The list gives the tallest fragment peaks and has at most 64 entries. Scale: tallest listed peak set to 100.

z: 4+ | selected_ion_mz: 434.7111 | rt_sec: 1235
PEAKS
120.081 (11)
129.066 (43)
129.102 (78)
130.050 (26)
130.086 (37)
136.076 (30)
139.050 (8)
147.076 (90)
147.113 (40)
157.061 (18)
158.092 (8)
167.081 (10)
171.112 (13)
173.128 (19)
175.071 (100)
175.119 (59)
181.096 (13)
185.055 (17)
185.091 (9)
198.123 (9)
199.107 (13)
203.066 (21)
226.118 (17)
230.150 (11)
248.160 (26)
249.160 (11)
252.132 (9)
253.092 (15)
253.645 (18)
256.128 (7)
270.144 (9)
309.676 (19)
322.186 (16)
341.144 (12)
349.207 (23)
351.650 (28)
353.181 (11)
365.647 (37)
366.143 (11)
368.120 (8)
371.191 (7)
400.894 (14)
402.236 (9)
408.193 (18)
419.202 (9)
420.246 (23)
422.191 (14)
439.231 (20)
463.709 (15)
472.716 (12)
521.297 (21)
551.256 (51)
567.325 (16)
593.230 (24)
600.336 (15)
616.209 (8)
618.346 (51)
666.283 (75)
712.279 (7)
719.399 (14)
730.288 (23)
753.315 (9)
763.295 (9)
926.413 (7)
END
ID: SSPQDHDHLTPTATTK
Reliability: 99%
Modifications: none
Elemental formula: C72H114N22O28
Calculated mass: 1734.8173 Da
Backbone bonds with an ion: 8 of 15
Protein match: Oxysterol-binding protein homolog 3 (OSH3, P38713)
Observed mass: 1734.815 Da
Residues whose order the peaks leave open: P3-L9
Peak annotations:
- 129.102: y1-H2O
- 130.086: y1-NH3
- 147.076: a2
- 147.113: y1
- 157.061: b2-H2O
- 175.071: b2
- 230.150: y2-H2O
- 248.160: y2
- 252.132: internal PTA-H2O
- 270.144: internal PTA
- 309.676: y6++
- 341.144: internal PQD
- 349.207: y3
- 368.120: internal DHD
- 371.191: internal TPTA
- 402.236: y4-H2O
- 420.246: y4
- 521.297: y5
- 593.230: internal PQDHD
- 600.336: y6-H2O
- 618.346: y6
- 719.399: y7
- 730.288: internal PQDHDH

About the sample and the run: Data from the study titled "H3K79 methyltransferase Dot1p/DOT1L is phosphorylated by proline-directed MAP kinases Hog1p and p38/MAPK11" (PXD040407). Sample organism: Saccharomyces cerevisiae. The sample: material: purified Dot1p protein (gel band). Protease for the digest: trypsin. Mass spectrometer: Q Exactive HF.